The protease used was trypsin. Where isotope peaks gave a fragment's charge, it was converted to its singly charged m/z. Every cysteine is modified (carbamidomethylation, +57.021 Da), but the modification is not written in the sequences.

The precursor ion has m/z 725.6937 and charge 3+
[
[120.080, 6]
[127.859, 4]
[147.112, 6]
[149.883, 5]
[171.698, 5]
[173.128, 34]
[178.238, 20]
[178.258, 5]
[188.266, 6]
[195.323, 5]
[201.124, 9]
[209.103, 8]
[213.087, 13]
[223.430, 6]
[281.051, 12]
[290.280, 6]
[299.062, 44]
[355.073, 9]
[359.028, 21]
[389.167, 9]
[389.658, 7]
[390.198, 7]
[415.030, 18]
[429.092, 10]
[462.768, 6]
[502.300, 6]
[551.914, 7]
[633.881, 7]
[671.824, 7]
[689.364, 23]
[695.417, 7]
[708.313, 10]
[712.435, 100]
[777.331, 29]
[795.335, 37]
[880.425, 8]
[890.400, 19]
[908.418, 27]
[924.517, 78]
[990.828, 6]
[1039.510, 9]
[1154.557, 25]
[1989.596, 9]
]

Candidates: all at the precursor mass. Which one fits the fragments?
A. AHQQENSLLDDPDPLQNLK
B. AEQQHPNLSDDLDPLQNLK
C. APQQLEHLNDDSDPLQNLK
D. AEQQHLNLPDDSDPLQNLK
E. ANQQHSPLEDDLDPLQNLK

A - AHQQENSLLDDPDPLQNLK. Matched b and y ions: 10 for A, 3 for B, 3 for C, 3 for D and 3 for E.

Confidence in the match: firm, 99%
Peak assignments: 147.11 [y_1]; 173.13 [int SL-CO]; 201.12 [int SL]; 209.10 [b_2]; 213.09 [int DP]; 389.17 [b_7-H2O 2+]; 389.66 [b_7-NH3 2+]; 462.77 [y_8 2+]; 502.30 [y_4]; 695.42 [y_6-NH3]; 708.31 [b_6]; 712.44 [y_6]; 777.33 [b_7-H2O]; 795.34 [b_7]; 880.43 [a_8]; 890.40 [b_8-H2O]; 908.42 [b_8]; 924.52 [y_8]; 1154.56 [y_10]